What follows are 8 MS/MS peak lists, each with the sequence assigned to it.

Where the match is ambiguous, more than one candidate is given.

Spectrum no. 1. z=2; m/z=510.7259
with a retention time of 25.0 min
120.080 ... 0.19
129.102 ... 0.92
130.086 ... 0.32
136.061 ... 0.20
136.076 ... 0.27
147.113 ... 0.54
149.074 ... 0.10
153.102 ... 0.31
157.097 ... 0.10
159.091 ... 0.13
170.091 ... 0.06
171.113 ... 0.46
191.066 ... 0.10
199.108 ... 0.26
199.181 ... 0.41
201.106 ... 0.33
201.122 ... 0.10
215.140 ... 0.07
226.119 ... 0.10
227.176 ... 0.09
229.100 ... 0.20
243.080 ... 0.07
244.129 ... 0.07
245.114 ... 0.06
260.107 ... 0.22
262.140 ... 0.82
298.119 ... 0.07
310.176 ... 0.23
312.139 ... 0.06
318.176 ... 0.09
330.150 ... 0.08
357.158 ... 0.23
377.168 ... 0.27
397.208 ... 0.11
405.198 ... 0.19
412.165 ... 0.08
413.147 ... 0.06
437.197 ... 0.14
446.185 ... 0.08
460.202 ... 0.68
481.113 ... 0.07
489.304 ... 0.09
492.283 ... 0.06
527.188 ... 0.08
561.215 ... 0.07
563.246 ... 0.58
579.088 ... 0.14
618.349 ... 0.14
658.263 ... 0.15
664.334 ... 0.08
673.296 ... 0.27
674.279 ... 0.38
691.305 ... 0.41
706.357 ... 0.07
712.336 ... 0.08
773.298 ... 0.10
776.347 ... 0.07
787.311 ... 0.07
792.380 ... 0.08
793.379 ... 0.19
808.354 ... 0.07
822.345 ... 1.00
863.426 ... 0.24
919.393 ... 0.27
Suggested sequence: TPMQWDDK, 99%
Peaks accounted for:
120.080 ... 0.19 "n/a"
129.102 ... 0.92 "y1-H2O"
130.086 ... 0.32 "y1-NH3"
136.061 ... 0.20 "n/a"
136.076 ... 0.27 "n/a"
147.113 ... 0.54 "y1"
149.074 ... 0.10 "n/a"
153.102 ... 0.31 "n/a"
157.097 ... 0.10 "n/a"
159.091 ... 0.13 "W immonium"
170.091 ... 0.06 "n/a"
171.113 ... 0.46 "a2"
191.066 ... 0.10 "n/a"
199.108 ... 0.26 "b2"
199.181 ... 0.41 "n/a"
201.106 ... 0.33 "int PM-CO"
201.122 ... 0.10 "n/a"
215.140 ... 0.07 "n/a"
226.119 ... 0.10 "n/a"
227.176 ... 0.09 "n/a"
229.100 ... 0.20 "int PM"
243.080 ... 0.07 "n/a"
244.129 ... 0.07 "y2-H2O"
245.114 ... 0.06 "y2-NH3"
260.107 ... 0.22 "int MQ"
262.140 ... 0.82 "y2"
298.119 ... 0.07 "n/a"
310.176 ... 0.23 "n/a"
312.139 ... 0.06 "b3-H2O"
318.176 ... 0.09 "n/a"
330.150 ... 0.08 "b3"
357.158 ... 0.23 "int PMQ"
377.168 ... 0.27 "y3"
397.208 ... 0.11 "n/a"
405.198 ... 0.19 "n/a"
412.165 ... 0.08 "n/a"
413.147 ... 0.06 "n/a"
437.197 ... 0.14 "n/a"
446.185 ... 0.08 "int MQW"
460.202 ... 0.68 "y7++"
481.113 ... 0.07 "n/a"
489.304 ... 0.09 "n/a"
492.283 ... 0.06 "n/a"
527.188 ... 0.08 "n/a"
561.215 ... 0.07 "int MQWD"
563.246 ... 0.58 "y4"
579.088 ... 0.14 "n/a"
618.349 ... 0.14 "n/a"
658.263 ... 0.15 "int PMQWD"
664.334 ... 0.08 "n/a"
673.296 ... 0.27 "y5-H2O"
674.279 ... 0.38 "y5-NH3"
691.305 ... 0.41 "y5"
706.357 ... 0.07 "n/a"
712.336 ... 0.08 "n/a"
773.298 ... 0.10 "n/a"
776.347 ... 0.07 "n/a"
787.311 ... 0.07 "n/a"
792.380 ... 0.08 "n/a"
793.379 ... 0.19 "n/a"
808.354 ... 0.07 "n/a"
822.345 ... 1.00 "y6"
863.426 ... 0.24 "n/a"
919.393 ... 0.27 "y7"

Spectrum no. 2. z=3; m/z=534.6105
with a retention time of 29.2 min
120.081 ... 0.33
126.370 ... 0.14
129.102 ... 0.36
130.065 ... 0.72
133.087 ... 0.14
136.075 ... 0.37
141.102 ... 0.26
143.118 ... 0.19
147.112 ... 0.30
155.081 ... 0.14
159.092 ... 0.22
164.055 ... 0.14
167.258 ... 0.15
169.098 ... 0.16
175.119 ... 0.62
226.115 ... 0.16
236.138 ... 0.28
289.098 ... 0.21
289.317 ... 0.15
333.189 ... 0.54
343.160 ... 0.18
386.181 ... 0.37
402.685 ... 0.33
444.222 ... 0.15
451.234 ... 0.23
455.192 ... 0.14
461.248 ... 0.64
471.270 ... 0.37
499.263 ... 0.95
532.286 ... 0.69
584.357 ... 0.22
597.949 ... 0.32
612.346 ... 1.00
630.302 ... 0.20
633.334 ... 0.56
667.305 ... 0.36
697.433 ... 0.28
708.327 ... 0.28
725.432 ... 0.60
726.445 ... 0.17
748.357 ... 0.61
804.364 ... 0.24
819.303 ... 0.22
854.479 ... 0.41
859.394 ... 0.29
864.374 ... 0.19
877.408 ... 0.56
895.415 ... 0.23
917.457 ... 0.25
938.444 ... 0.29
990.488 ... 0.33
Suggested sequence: DRNIILEDTAQGTR, 99%
Peaks accounted for:
120.081 ... 0.33 "n/a"
126.370 ... 0.14 "n/a"
129.102 ... 0.36 "n/a"
130.065 ... 0.72 "n/a"
133.087 ... 0.14 "n/a"
136.075 ... 0.37 "n/a"
141.102 ... 0.26 "n/a"
143.118 ... 0.19 "n/a"
147.112 ... 0.30 "n/a"
155.081 ... 0.14 "n/a"
159.092 ... 0.22 "n/a"
164.055 ... 0.14 "n/a"
167.258 ... 0.15 "n/a"
169.098 ... 0.16 "n/a"
175.119 ... 0.62 "y1"
226.115 ... 0.16 "n/a"
236.138 ... 0.28 "n/a"
289.098 ... 0.21 "n/a"
289.317 ... 0.15 "n/a"
333.189 ... 0.54 "y3"
343.160 ... 0.18 "n/a"
386.181 ... 0.37 "b3"
402.685 ... 0.33 "n/a"
444.222 ... 0.15 "y4-NH3"
451.234 ... 0.23 "n/a"
455.192 ... 0.14 "n/a"
461.248 ... 0.64 "y4"
471.270 ... 0.37 "a4"
499.263 ... 0.95 "b4"
532.286 ... 0.69 "y5"
584.357 ... 0.22 "a5"
597.949 ... 0.32 "n/a"
612.346 ... 1.00 "b5"
630.302 ... 0.20 "n/a"
633.334 ... 0.56 "y6"
667.305 ... 0.36 "n/a"
697.433 ... 0.28 "a6"
708.327 ... 0.28 "n/a"
725.432 ... 0.60 "b6"
726.445 ... 0.17 "n/a"
748.357 ... 0.61 "y7"
804.364 ... 0.24 "n/a"
819.303 ... 0.22 "n/a"
854.479 ... 0.41 "b7"
859.394 ... 0.29 "y8-H2O"
864.374 ... 0.19 "n/a"
877.408 ... 0.56 "y8"
895.415 ... 0.23 "n/a"
917.457 ... 0.25 "n/a"
938.444 ... 0.29 "n/a"
990.488 ... 0.33 "y9"

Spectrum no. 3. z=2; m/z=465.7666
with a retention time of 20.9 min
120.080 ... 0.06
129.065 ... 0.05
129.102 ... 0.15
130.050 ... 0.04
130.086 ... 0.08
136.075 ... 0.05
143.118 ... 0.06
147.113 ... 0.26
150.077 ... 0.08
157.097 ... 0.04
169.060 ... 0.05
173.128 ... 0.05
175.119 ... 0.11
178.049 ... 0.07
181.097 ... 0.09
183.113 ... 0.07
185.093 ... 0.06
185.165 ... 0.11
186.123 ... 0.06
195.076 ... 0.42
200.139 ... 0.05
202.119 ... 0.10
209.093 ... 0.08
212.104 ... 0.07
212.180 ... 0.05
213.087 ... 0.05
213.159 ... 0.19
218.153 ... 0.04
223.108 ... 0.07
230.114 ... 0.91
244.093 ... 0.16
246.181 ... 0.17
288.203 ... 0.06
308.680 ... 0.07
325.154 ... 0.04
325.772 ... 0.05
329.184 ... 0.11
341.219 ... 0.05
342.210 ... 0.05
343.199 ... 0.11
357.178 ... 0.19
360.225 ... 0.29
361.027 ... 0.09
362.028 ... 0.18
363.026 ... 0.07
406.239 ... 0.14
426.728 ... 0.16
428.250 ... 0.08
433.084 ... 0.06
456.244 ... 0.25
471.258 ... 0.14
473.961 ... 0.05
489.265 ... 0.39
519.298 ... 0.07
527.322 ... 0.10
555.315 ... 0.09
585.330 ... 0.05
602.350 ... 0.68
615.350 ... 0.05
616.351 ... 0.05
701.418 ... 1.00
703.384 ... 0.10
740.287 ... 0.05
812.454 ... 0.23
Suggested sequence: TQVLENVK, 99%
Peaks accounted for:
120.080 ... 0.06 "n/a"
129.065 ... 0.05 "n/a"
129.102 ... 0.15 "y1-H2O"
130.050 ... 0.04 "n/a"
130.086 ... 0.08 "y1-NH3"
136.075 ... 0.05 "n/a"
143.118 ... 0.06 "n/a"
147.113 ... 0.26 "y1"
150.077 ... 0.08 "n/a"
157.097 ... 0.04 "n/a"
169.060 ... 0.05 "n/a"
173.128 ... 0.05 "n/a"
175.119 ... 0.11 "n/a"
178.049 ... 0.07 "n/a"
181.097 ... 0.09 "n/a"
183.113 ... 0.07 "n/a"
185.093 ... 0.06 "n/a"
185.165 ... 0.11 "int VL-CO"
186.123 ... 0.06 "n/a"
195.076 ... 0.42 "n/a"
200.139 ... 0.05 "n/a"
202.119 ... 0.10 "a2"
209.093 ... 0.08 "n/a"
212.104 ... 0.07 "b2-H2O"
212.180 ... 0.05 "n/a"
213.087 ... 0.05 "b2-NH3"
213.159 ... 0.19 "int VL"
218.153 ... 0.04 "n/a"
223.108 ... 0.07 "n/a"
230.114 ... 0.91 "b2"
244.093 ... 0.16 "int EN"
246.181 ... 0.17 "y2"
288.203 ... 0.06 "n/a"
308.680 ... 0.07 "n/a"
325.154 ... 0.04 "n/a"
325.772 ... 0.05 "n/a"
329.184 ... 0.11 "b3"
341.219 ... 0.05 "int QVL"
342.210 ... 0.05 "y6-H2O++"
343.199 ... 0.11 "y3-NH3"
357.178 ... 0.19 "int LEN"
360.225 ... 0.29 "y3"
361.027 ... 0.09 "n/a"
362.028 ... 0.18 "n/a"
363.026 ... 0.07 "n/a"
406.239 ... 0.14 "y7-H2O++"
426.728 ... 0.16 "n/a"
428.250 ... 0.08 "n/a"
433.084 ... 0.06 "n/a"
456.244 ... 0.25 "int VLEN"
471.258 ... 0.14 "y4-H2O"
473.961 ... 0.05 "n/a"
489.265 ... 0.39 "y4"
519.298 ... 0.07 "n/a"
527.322 ... 0.10 "n/a"
555.315 ... 0.09 "n/a"
585.330 ... 0.05 "y5-NH3"
602.350 ... 0.68 "y5"
615.350 ... 0.05 "n/a"
616.351 ... 0.05 "n/a"
701.418 ... 1.00 "y6"
703.384 ... 0.10 "n/a"
740.287 ... 0.05 "n/a"
812.454 ... 0.23 "y7-NH3"

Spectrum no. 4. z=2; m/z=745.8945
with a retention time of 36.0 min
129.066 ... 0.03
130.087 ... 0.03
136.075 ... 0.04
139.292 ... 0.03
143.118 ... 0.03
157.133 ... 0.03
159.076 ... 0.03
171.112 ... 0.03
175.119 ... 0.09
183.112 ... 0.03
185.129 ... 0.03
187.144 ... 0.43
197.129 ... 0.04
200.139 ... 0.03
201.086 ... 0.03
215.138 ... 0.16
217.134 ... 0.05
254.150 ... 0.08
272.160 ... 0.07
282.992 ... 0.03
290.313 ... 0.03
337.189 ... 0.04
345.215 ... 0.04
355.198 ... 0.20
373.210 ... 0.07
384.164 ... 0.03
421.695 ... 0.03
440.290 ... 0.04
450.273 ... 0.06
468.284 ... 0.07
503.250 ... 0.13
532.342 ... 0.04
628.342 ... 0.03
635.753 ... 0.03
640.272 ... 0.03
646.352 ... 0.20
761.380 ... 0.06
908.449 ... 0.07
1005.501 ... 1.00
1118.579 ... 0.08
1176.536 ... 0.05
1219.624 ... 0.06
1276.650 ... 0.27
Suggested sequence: TIGTLPFDQETIR, 99%
Peaks accounted for:
129.066 ... 0.03 "n/a"
130.087 ... 0.03 "n/a"
136.075 ... 0.04 "n/a"
139.292 ... 0.03 "n/a"
143.118 ... 0.03 "int IG-CO"
157.133 ... 0.03 "n/a"
159.076 ... 0.03 "int GT"
171.112 ... 0.03 "int IG"
175.119 ... 0.09 "y1"
183.112 ... 0.03 "n/a"
185.129 ... 0.03 "n/a"
187.144 ... 0.43 "a2"
197.129 ... 0.04 "b2-H2O"
200.139 ... 0.03 "n/a"
201.086 ... 0.03 "n/a"
215.138 ... 0.16 "b2"
217.134 ... 0.05 "n/a"
254.150 ... 0.08 "b3-H2O"
272.160 ... 0.07 "b3"
282.992 ... 0.03 "n/a"
290.313 ... 0.03 "n/a"
337.189 ... 0.04 "n/a"
345.215 ... 0.04 "a4"
355.198 ... 0.20 "b4-H2O"
373.210 ... 0.07 "b4"
384.164 ... 0.03 "n/a"
421.695 ... 0.03 "n/a"
440.290 ... 0.04 "n/a"
450.273 ... 0.06 "n/a"
468.284 ... 0.07 "b5-H2O"
503.250 ... 0.13 "y8++"
532.342 ... 0.04 "n/a"
628.342 ... 0.03 "y5-H2O"
635.753 ... 0.03 "n/a"
640.272 ... 0.03 "n/a"
646.352 ... 0.20 "y5"
761.380 ... 0.06 "y6"
908.449 ... 0.07 "y7"
1005.501 ... 1.00 "y8"
1118.579 ... 0.08 "y9"
1176.536 ... 0.05 "n/a"
1219.624 ... 0.06 "y10"
1276.650 ... 0.27 "y11"

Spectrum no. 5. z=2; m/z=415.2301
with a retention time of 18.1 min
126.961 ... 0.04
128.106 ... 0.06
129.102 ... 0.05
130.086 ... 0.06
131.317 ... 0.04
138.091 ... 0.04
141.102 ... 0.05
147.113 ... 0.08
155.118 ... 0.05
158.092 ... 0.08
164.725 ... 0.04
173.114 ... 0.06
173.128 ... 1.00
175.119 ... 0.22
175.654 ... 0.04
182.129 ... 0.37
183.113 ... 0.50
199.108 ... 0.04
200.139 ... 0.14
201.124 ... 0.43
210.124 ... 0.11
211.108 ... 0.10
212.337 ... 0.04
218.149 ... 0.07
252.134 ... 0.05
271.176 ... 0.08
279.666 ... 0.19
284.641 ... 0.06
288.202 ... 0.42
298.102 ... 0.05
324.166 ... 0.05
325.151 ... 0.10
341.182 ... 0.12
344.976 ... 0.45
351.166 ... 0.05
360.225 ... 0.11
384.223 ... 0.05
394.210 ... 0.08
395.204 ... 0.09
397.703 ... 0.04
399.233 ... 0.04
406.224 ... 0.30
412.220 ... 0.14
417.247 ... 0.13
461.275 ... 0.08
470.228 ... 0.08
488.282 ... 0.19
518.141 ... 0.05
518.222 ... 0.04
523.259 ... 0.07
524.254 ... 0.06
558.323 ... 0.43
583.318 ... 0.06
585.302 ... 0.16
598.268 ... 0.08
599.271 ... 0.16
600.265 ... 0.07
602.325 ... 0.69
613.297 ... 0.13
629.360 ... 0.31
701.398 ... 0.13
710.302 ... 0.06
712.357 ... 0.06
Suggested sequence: QVNAEIR, 99%
Peaks accounted for:
126.961 ... 0.04 "n/a"
128.106 ... 0.06 "n/a"
129.102 ... 0.05 "n/a"
130.086 ... 0.06 "n/a"
131.317 ... 0.04 "n/a"
138.091 ... 0.04 "n/a"
141.102 ... 0.05 "n/a"
147.113 ... 0.08 "n/a"
155.118 ... 0.05 "n/a"
158.092 ... 0.08 "y1-NH3"
164.725 ... 0.04 "n/a"
173.114 ... 0.06 "n/a"
173.128 ... 1.00 "n/a"
175.119 ... 0.22 "y1"
175.654 ... 0.04 "n/a"
182.129 ... 0.37 "n/a"
183.113 ... 0.50 "n/a"
199.108 ... 0.04 "n/a"
200.139 ... 0.14 "a2"
201.124 ... 0.43 "n/a"
210.124 ... 0.11 "b2-H2O"
211.108 ... 0.10 "b2-NH3"
212.337 ... 0.04 "n/a"
218.149 ... 0.07 "n/a"
252.134 ... 0.05 "n/a"
271.176 ... 0.08 "y2-NH3"
279.666 ... 0.19 "n/a"
284.641 ... 0.06 "n/a"
288.202 ... 0.42 "y2"
298.102 ... 0.05 "n/a"
324.166 ... 0.05 "b3-H2O"
325.151 ... 0.10 "b3-NH3"
341.182 ... 0.12 "n/a"
344.976 ... 0.45 "n/a"
351.166 ... 0.05 "n/a"
360.225 ... 0.11 "n/a"
384.223 ... 0.05 "n/a"
394.210 ... 0.08 "n/a"
395.204 ... 0.09 "b4-H2O"
397.703 ... 0.04 "n/a"
399.233 ... 0.04 "y3-H2O"
406.224 ... 0.30 "prec-H2O++"
412.220 ... 0.14 "n/a"
417.247 ... 0.13 "y3"
461.275 ... 0.08 "n/a"
470.228 ... 0.08 "n/a"
488.282 ... 0.19 "y4"
518.141 ... 0.05 "n/a"
518.222 ... 0.04 "n/a"
523.259 ... 0.07 "n/a"
524.254 ... 0.06 "b5-H2O"
558.323 ... 0.43 "n/a"
583.318 ... 0.06 "n/a"
585.302 ... 0.16 "y5-NH3"
598.268 ... 0.08 "n/a"
599.271 ... 0.16 "n/a"
600.265 ... 0.07 "n/a"
602.325 ... 0.69 "y5"
613.297 ... 0.13 "n/a"
629.360 ... 0.31 "n/a"
701.398 ... 0.13 "y6"
710.302 ... 0.06 "n/a"
712.357 ... 0.06 "n/a"

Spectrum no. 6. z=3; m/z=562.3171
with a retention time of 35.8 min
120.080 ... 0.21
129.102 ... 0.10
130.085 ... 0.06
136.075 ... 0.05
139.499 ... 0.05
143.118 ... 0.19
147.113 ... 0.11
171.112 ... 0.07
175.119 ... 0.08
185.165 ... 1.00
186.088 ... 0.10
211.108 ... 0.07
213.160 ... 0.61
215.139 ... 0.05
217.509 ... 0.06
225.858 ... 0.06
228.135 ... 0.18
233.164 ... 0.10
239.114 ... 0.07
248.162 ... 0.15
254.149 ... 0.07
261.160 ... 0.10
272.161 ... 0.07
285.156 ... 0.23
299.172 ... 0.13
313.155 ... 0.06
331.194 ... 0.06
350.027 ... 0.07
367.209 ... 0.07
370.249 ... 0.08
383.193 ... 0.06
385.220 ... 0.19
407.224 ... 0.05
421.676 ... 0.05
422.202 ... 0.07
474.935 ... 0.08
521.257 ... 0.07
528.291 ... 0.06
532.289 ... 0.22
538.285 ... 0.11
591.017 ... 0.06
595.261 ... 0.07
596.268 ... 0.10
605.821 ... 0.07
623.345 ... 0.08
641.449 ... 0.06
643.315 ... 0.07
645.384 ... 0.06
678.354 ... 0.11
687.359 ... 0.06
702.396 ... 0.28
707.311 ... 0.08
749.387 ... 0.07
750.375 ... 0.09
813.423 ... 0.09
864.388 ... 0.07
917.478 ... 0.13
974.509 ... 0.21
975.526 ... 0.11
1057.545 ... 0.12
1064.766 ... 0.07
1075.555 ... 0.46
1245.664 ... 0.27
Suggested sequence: VIVQGITGSQGLFHTK, 99%
Peaks accounted for:
120.080 ... 0.21 "F immonium"
129.102 ... 0.10 "y1-H2O"
130.085 ... 0.06 "y1-NH3"
136.075 ... 0.05 "n/a"
139.499 ... 0.05 "n/a"
143.118 ... 0.19 "int GI-CO"
147.113 ... 0.11 "y1"
171.112 ... 0.07 "int GI"
175.119 ... 0.08 "n/a"
185.165 ... 1.00 "a2"
186.088 ... 0.10 "int QG"
211.108 ... 0.07 "n/a"
213.160 ... 0.61 "b2"
215.139 ... 0.05 "int IT"
217.509 ... 0.06 "n/a"
225.858 ... 0.06 "n/a"
228.135 ... 0.18 "int VQ"
233.164 ... 0.10 "int LF-CO"
239.114 ... 0.07 "int HT"
248.162 ... 0.15 "y2"
254.149 ... 0.07 "int GIT-H2O"
261.160 ... 0.10 "int LF"
272.161 ... 0.07 "int GIT"
285.156 ... 0.23 "int VQG"
299.172 ... 0.13 "int QGI"
313.155 ... 0.06 "n/a"
331.194 ... 0.06 "n/a"
350.027 ... 0.07 "n/a"
367.209 ... 0.07 "y3-H2O"
370.249 ... 0.08 "n/a"
383.193 ... 0.06 "n/a"
385.220 ... 0.19 "y3"
407.224 ... 0.05 "y7-NH3++"
421.676 ... 0.05 "n/a"
422.202 ... 0.07 "n/a"
474.935 ... 0.08 "n/a"
521.257 ... 0.07 "n/a"
528.291 ... 0.06 "n/a"
532.289 ... 0.22 "y4"
538.285 ... 0.11 "y10++"
591.017 ... 0.06 "n/a"
595.261 ... 0.07 "n/a"
596.268 ... 0.10 "n/a"
605.821 ... 0.07 "n/a"
623.345 ... 0.08 "y12++"
641.449 ... 0.06 "n/a"
643.315 ... 0.07 "n/a"
645.384 ... 0.06 "y5"
678.354 ... 0.11 "y13-H2O++"
687.359 ... 0.06 "y13++"
702.396 ... 0.28 "y6"
707.311 ... 0.08 "n/a"
749.387 ... 0.07 "n/a"
750.375 ... 0.09 "n/a"
813.423 ... 0.09 "y7-NH3"
864.388 ... 0.07 "n/a"
917.478 ... 0.13 "y8"
974.509 ... 0.21 "y9"
975.526 ... 0.11 "n/a"
1057.545 ... 0.12 "y10-H2O"
1064.766 ... 0.07 "n/a"
1075.555 ... 0.46 "y10"
1245.664 ... 0.27 "y12"

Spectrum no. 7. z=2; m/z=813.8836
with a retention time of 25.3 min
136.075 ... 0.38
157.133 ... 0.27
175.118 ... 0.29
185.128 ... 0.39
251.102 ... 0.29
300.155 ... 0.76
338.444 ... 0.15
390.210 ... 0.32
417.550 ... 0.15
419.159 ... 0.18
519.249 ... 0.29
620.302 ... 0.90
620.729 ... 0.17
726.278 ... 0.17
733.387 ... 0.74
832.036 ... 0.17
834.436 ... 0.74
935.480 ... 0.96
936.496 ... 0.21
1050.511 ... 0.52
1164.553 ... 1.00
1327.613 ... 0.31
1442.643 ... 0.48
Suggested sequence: IADYNDTTLTENTR, 99%
Peaks accounted for:
136.075 ... 0.38 "Y immonium"
157.133 ... 0.27 "a2"
175.118 ... 0.29 "y1"
185.128 ... 0.39 "b2"
251.102 ... 0.29 "n/a"
300.155 ... 0.76 "b3"
338.444 ... 0.15 "n/a"
390.210 ... 0.32 "y3"
417.550 ... 0.15 "n/a"
419.159 ... 0.18 "n/a"
519.249 ... 0.29 "y4"
620.302 ... 0.90 "y5"
620.729 ... 0.17 "n/a"
726.278 ... 0.17 "n/a"
733.387 ... 0.74 "y6"
832.036 ... 0.17 "n/a"
834.436 ... 0.74 "y7"
935.480 ... 0.96 "y8"
936.496 ... 0.21 "n/a"
1050.511 ... 0.52 "y9"
1164.553 ... 1.00 "y10"
1327.613 ... 0.31 "y11"
1442.643 ... 0.48 "y12"

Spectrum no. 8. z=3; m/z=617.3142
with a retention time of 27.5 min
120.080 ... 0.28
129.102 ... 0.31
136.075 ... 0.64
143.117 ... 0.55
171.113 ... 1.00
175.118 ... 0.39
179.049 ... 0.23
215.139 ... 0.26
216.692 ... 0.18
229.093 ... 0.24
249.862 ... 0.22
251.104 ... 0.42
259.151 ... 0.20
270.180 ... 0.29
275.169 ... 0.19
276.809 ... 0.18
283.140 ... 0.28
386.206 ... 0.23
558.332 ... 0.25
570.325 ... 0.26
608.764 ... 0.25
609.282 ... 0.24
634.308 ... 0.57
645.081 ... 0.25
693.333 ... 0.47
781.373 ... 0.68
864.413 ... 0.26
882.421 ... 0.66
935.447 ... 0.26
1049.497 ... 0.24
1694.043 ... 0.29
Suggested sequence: VAVAASAVNNATFTEEQK, 90%
Peaks accounted for:
120.080 ... 0.28 "F immonium"
129.102 ... 0.31 "y1-H2O"
136.075 ... 0.64 "n/a"
143.117 ... 0.55 "a2"
171.113 ... 1.00 "b2"
175.118 ... 0.39 "n/a"
179.049 ... 0.23 "n/a"
215.139 ... 0.26 "n/a"
216.692 ... 0.18 "n/a"
229.093 ... 0.24 "int NN"
249.862 ... 0.22 "n/a"
251.104 ... 0.42 "n/a"
259.151 ... 0.20 "n/a"
270.180 ... 0.29 "b3"
275.169 ... 0.19 "y2"
276.809 ... 0.18 "n/a"
283.140 ... 0.28 "n/a"
386.206 ... 0.23 "y3-H2O"
558.332 ... 0.25 "n/a"
570.325 ... 0.26 "b7"
608.764 ... 0.25 "n/a"
609.282 ... 0.24 "n/a"
634.308 ... 0.57 "y5"
645.081 ... 0.25 "n/a"
693.333 ... 0.47 "n/a"
781.373 ... 0.68 "y6"
864.413 ... 0.26 "y7-H2O"
882.421 ... 0.66 "y7"
935.447 ... 0.26 "y8-H2O"
1049.497 ... 0.24 "y9-H2O"
1694.043 ... 0.29 "n/a"

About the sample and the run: Protease for the digest: trypsin. MS instrument: Q Exactive HF | fragmentation: HCD.